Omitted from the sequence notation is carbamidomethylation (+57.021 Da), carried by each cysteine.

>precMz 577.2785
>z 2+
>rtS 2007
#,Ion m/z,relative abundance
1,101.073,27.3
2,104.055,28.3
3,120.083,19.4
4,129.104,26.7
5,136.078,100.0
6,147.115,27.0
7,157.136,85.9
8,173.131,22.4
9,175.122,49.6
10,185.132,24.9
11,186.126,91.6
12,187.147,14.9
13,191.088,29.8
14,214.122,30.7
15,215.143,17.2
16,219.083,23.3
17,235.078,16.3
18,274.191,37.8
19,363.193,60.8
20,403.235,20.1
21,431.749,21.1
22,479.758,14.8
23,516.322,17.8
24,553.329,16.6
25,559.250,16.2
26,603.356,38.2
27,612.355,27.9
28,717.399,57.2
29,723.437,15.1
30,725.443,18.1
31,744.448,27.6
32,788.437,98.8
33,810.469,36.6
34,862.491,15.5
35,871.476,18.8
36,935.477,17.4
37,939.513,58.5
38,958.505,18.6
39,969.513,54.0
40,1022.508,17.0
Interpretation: MSM(+15.99)ANSLEVR (confidence 99%)
Modifications: oxidation on M3; Calculated monoisotopic mass: 1152.5267 Da; Mass error: +13.6 ppm; Bonds covered: 9 of 9; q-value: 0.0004; Protein's organism: Brochothrix thermosphacta
Peak labels: 175.122 y1; 274.191 y2; 403.235 y3; 516.322 y4; 603.356 y5; 717.399 y6; 788.437 y7; 935.477 y8; 1022.508 y9; 219.083 b2; 871.476 y8-CH4SO; 958.505 y9-CH4SO; 191.088 a2; 104.055 imm. M

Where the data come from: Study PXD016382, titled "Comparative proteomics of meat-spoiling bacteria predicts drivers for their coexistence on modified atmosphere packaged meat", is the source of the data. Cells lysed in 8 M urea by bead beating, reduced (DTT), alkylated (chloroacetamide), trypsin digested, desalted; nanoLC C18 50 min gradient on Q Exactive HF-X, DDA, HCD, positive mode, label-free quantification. Recorded for this sample: material: bacterial cells; medium: meat simulation medium; time: exponential growth phase. Digest: trypsin. MS/MS on Q Exactive HF-X, fragmentation by HCD.